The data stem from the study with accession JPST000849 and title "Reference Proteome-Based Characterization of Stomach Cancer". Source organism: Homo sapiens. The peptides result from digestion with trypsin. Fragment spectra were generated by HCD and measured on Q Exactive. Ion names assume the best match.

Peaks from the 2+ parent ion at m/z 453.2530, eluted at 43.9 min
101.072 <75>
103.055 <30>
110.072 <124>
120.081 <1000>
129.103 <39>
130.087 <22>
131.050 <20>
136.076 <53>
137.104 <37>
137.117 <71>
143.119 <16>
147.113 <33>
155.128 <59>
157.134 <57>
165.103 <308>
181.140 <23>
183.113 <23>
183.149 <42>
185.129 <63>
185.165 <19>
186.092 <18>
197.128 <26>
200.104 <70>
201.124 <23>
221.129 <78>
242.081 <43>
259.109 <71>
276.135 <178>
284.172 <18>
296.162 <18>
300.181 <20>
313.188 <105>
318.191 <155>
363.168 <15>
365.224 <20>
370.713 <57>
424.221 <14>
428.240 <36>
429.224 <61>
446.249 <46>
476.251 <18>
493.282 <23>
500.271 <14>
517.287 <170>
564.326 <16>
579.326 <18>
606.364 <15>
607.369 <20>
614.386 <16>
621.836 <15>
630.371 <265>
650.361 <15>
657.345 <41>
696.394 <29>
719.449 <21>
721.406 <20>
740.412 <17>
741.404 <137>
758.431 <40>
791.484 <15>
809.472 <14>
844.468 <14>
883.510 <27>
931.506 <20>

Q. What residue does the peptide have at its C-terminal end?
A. Lysine, K.

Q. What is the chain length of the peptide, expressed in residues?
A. 7 amino acid residues.

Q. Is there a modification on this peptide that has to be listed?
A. Reportable modification: yes; a heavy SILAC label on K7.

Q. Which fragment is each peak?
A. 155.128 is y1 | 318.191 is y2 | 446.249 is y3 | 517.287 is y4 | 630.371 is y5 | 758.431 is y6 | 276.135 is b2 | 137.117 is y1-H2O | 300.181 is y2-H2O | 428.240 is y3-H2O | 429.224 is y3-NH3 | 741.404 is y6-NH3 | 259.109 is b2-NH3 | 157.134 is internal-IA-CO | 185.129 is internal-IA | 200.104 is internal-AQ | 313.188 is internal-QIA | 363.168 is internal-AQY | 476.251 is internal-IAQY | 101.072 is Q immonium | 120.081 is F immonium | 136.076 is Y immonium

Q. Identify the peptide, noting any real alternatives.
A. FQIAQYK(+8.01) (99%)

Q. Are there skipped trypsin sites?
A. Missed sites: 0.

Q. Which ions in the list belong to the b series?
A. b2.

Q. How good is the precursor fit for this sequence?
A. Computed m/z 453.2522, giving +1.8 ppm error.